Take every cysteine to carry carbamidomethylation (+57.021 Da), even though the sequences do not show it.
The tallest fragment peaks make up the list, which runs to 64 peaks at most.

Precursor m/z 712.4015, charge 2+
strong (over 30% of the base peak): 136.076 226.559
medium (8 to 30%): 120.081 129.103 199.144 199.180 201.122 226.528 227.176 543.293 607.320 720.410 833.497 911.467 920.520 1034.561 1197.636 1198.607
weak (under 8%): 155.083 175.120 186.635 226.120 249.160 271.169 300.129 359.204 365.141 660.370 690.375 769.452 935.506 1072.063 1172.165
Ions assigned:
* 175.120 = y(1)
* 359.204 = y(3)
* 607.320 = y(5)
* 720.410 = y(6)
* 833.497 = y(7)
* 920.520 = y(8)
* 1034.561 = y(9)
* 1197.636 = y(10)
* 227.176 = b(2)
* 199.180 = a(2)
* 201.122 = int SL
* 120.081 = Imm-F
* 136.076 = Imm-Y
Sequence: LLYNSLLFTPSR [almost certain]
Modified residues: none; Molecular formula: C67H106N16O18; Calculated mass: 1422.7871 Da; Cleavages seen: 8 of 11; Neutral mass: 1422.788 Da; Order not fixed by the main ion series: F8-T9, P10-S11

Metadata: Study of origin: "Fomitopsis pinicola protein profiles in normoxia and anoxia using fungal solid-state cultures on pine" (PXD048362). The sample was obtained from Fomitopsis pinicola. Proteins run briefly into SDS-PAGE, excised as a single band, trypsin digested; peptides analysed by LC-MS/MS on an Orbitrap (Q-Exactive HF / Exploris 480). Proteolytic enzyme: trypsin. What were the spectra measured on? Orbitrap Exploris 480.